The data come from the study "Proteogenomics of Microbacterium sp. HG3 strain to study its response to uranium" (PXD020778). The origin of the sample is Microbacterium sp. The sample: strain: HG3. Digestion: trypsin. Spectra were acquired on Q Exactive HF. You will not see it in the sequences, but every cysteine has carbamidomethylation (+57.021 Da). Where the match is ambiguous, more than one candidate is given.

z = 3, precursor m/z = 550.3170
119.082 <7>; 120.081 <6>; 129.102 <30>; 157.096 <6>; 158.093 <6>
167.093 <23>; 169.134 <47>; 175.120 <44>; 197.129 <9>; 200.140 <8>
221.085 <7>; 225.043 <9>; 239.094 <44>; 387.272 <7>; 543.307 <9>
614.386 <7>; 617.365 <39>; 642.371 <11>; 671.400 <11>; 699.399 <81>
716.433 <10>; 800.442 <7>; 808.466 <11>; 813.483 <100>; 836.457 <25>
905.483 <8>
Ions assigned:
| m/z | ion |
|---|---|
| 175.120 | y1 |
| 387.272 | y3 |
| 617.365 | y5 |
| 716.433 | y6 |
| 813.483 | y7 |
| 543.307 | b5 |
| 642.371 | b6 |
| 699.399 | b7 |
| 836.457 | b8 |
| 158.093 | y1-NH3 |
| 614.386 | a6 |
| 671.400 | a7 |
| 808.466 | a8 |
| 129.102 | internal VG-CO |
| 157.096 | internal VG |
| 169.134 | internal PV-CO |
| 197.129 | internal PV |
Interpretation: RMLAAVGHPVTELVR, probability 0.99
Modifications: none
Precursor error: +3.0 ppm
Intensity explained: 79%
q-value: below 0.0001
Measured neutral mass: 1647.929 Da
Residues whose order the peaks leave open: R1-A5, T11-E12, L13-V14